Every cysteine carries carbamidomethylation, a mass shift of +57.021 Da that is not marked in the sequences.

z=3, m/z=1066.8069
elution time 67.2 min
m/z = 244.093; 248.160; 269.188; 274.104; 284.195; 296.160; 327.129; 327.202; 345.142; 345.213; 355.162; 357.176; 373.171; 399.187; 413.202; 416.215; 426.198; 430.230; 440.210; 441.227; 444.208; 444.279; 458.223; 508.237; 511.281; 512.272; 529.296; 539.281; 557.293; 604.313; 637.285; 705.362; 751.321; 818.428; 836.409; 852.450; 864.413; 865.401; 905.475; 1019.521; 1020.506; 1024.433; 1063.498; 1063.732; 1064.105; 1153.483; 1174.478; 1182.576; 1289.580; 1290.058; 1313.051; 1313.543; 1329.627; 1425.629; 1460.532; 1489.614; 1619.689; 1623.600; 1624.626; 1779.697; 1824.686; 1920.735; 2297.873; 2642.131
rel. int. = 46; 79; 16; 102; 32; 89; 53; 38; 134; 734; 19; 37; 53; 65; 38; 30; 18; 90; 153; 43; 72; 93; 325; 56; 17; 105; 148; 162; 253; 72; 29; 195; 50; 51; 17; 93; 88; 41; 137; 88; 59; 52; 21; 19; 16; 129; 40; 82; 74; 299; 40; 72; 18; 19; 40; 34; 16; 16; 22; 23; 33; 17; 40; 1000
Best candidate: VTGDALPPTPDENLCECM[Oxidation]YNSLTCVPTK - high
Modified residues: oxidation on M18 | Theoretical neutral mass: 3197.4025 Da | Protein match: 1,3-beta-glucanosyltransferase (SMACR_05105, A0A8S8ZMX4) | Residues: 359-386 | Taxon: Sordaria macrospora | Neutral mass: 3197.399 Da | Order taken from the database: V1-D4, P7-T9, P10-C17, T27-K28
Annotation: 2642.131: y22, 345.213: y3, 557.293: b6, 705.362: y6, 539.281: b6-H2O, 529.296: a6, 905.475: y8, 345.142: internal-TGDA, 274.104: internal-TGD, 852.450: b9, 444.279: y4, 296.160: internal-PPT, 1019.521: y9, 1182.576: y10, 248.160: y2, 1289.580: b13-H2O, 1313.543: y22-NH3(2+)+i, 604.313: y5, 444.208: b5, 508.237: internal-PPTPD, 373.171: b4, 818.428: y7, 244.093: internal-EN, 1313.051: y22-NH3(2+), 327.202: y3-H2O, 357.176: internal-ENL, 416.215: a5, 637.285: internal-PPTPDE, 355.162: b4-H2O, 426.198: b5-H2O, 1329.627: y11

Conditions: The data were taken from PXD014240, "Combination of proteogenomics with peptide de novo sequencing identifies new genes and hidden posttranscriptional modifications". The sample was sourced from Sordaria macrospora. Experimental condition: strain: R19027 (wild type); genotype: wild type; genome: PRJNA391581; material: mycelium; time: 7 days; medium: BMM liquid medium; method: trypsin digestion, pH 8. Peptides were produced with trypsin as the protease.